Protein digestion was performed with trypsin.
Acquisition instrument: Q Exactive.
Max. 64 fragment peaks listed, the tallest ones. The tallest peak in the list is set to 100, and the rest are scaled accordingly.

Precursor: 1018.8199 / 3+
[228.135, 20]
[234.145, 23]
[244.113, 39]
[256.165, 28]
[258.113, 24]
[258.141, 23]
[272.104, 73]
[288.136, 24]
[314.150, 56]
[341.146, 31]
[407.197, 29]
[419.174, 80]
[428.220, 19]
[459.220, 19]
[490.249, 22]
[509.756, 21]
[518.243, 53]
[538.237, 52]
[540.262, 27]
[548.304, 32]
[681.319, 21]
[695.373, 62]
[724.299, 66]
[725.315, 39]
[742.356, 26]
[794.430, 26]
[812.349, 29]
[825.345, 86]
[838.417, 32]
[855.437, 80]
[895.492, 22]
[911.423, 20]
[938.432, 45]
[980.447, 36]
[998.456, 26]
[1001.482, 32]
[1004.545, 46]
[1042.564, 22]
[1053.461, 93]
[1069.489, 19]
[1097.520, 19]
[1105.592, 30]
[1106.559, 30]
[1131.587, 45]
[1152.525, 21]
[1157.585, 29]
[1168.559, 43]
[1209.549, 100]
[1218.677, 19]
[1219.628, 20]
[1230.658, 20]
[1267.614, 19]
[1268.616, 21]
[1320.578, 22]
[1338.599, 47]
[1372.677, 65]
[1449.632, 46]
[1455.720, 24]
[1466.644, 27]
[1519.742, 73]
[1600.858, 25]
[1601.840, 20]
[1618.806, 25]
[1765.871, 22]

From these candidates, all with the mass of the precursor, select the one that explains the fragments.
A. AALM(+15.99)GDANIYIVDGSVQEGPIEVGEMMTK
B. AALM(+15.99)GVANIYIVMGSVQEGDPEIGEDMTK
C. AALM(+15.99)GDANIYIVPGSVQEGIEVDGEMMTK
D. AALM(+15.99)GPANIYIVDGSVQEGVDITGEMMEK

Answer: D (AALM(+15.99)GPANIYIVDGSVQEGVDITGEMMEK). The counts of b and y ions that match are 1 for A, 2 for B, 5 for C and 15 for D.

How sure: confident, 99%
Fragment ions:
228.135 → internal-NI
256.165 → b3+
258.141 → y2-H2O+
407.197 → y3+
538.237 → y4+
724.299 → y6+
742.356 → b8+
825.345 → y7+
838.417 → b9-NH3+
855.437 → b9+
938.432 → y8+
1001.482 → b10-NH3+
1053.461 → y9+
1131.587 → b11+
1152.525 → y10+
1209.549 → y11+
1230.658 → b12+
1320.578 → y12-H2O+
1338.599 → y12+
1449.632 → y13-NH3+
1466.644 → y13+